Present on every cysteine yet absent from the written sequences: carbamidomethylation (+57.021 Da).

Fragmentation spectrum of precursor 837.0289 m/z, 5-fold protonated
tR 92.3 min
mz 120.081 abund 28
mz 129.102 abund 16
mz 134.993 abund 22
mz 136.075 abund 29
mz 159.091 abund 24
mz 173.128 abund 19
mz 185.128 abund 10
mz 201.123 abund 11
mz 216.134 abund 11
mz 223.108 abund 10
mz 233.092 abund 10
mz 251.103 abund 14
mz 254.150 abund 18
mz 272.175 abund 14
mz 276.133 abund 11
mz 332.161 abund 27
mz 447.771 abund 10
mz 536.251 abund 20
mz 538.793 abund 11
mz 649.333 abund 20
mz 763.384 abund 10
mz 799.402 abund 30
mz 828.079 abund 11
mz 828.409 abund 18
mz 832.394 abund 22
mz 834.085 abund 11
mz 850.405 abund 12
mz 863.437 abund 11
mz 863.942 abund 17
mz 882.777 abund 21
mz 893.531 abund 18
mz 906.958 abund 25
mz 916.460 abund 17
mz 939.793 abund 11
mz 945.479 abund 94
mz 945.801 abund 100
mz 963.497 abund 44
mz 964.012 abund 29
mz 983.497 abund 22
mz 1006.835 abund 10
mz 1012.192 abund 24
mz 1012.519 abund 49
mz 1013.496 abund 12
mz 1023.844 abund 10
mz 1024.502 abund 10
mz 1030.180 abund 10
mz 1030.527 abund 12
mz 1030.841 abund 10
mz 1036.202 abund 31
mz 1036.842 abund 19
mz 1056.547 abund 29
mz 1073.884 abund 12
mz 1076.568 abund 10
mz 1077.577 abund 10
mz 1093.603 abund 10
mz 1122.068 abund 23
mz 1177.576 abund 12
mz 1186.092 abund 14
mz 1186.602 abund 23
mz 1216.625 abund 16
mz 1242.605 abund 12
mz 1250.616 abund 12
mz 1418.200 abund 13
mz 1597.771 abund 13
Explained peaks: 945.48 y24(3+), 1012.52 y26(3+)+i, 963.50 b9, 799.40 y14(2+), 136.08 imm(Y), 1056.55 y18(2+), 120.08 imm(F), 332.16 b3-H2O, 906.96 y16(2+), 159.09 imm(W), 1012.19 y26(3+), 1186.60 y20(2+)+i, 1122.07 y19(2+), 832.39 b8-H2O, 882.78 y22(3+), 536.25 b4, 649.33 b5, 173.13 int(SI-CO), 893.53 y8, 916.46 y23(3+), 863.94 y15(2+)+i, 1216.63 b12-H2O, 129.10 y1-H2O, 251.10 b2, 1186.09 y20(2+), 1597.77 y14, 850.41 b8, 1177.58 y20-NH3(2+), 216.13 int(SK), 276.13 int(FQ), 201.12 int(SI), 863.44 y15(2+), 538.79 y10-NH3(2+), 763.38 b7, 1077.58 b10+i, 185.13 int(LA), 233.09 b2-H2O, 223.11 a2, 1093.60 y10, 1076.57 b10
Sequence: YSVWIGGSILASLSTFQQMWISKPEYDEAGPSIVHRK
ID confidence: almost certain, 99%
Theoretical neutral mass: 4180.1092 Da
Mass error: -0.3 ppm
Bonds covered: 19 of 36
Taxon: Homo sapiens
Neutral mass: 4180.108 Da
Order not fixed by the main ion series: Y1-S2, V3-W4, S12-L13, F16-Q17, W20-I21, P24-D27, E28-A29, G30-K37

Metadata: The specimen is from Homo sapiens. Sample conditions: run type: fraction series; material: ureter tissue; clinical group: healthy; extract: whole tissue protein extract, OFFGel isoelectric focusing prefractionation, tryptic digest; method: Q Exactive, 120 min reversed-phase gradient, DDA; fraction: OFFGel fraction 4. enzyme=trypsin. Fragmentation method: HCD.